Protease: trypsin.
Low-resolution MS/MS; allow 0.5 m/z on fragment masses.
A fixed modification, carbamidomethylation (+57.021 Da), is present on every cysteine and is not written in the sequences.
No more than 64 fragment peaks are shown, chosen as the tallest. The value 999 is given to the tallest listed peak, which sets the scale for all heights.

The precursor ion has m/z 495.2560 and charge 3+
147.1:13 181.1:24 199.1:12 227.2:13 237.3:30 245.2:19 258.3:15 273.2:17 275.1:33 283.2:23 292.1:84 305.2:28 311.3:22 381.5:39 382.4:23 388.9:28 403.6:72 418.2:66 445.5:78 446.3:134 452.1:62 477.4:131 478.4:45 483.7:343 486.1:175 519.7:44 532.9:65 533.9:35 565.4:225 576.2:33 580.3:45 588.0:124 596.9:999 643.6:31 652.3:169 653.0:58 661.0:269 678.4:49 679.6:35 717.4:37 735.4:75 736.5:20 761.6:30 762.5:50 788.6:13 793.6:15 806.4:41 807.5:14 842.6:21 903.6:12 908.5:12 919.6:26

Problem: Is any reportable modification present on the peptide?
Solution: Negative.

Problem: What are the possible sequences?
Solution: YQQRDDIFIGTK (99%)

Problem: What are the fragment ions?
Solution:
  147.1 y1
  275.1 b2-NH3
  283.2 y5++
  292.1 b2
  305.2 y3
  403.6 b6++
  418.2 y4
  532.9 y9++
  565.4 y5
  576.2 b4
  588.0 y10-H2O++
  596.9 y10++
  652.3 y11-NH3++ or y11-H2O++
  661.0 y11++
  678.4 y6
  806.4 b6
  807.5 b6 isotope
  908.5 y8
  919.6 b7